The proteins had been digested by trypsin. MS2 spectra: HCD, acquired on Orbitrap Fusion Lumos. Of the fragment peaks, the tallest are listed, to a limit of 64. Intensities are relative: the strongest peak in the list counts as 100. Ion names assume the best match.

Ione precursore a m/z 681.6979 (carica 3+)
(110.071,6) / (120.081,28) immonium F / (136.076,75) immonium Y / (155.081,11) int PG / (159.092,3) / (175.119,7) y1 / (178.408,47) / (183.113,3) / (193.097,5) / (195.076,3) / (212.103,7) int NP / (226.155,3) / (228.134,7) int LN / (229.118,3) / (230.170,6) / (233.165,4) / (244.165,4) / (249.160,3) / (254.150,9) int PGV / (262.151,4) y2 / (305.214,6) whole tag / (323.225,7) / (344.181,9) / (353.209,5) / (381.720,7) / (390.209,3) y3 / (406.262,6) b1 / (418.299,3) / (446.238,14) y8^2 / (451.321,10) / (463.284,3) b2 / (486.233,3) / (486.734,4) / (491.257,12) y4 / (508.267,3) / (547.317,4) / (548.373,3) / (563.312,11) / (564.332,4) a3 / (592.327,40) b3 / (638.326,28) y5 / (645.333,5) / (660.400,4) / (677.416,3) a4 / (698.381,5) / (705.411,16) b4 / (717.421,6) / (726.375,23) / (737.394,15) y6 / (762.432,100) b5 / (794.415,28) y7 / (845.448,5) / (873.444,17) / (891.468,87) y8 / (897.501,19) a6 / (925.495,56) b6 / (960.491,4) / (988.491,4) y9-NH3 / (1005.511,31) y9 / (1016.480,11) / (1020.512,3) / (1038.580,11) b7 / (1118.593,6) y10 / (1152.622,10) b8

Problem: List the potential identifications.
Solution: [TMTpro]-TGELGYLNPGVFTQSR (99%)

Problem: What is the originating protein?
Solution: Vitamin K-dependent gamma-carboxylase (GGCX, P38435), residues 420 to 435.

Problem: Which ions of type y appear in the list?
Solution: y1, y2, y3, y4, y5, y6, y7, y8, y9 and y10.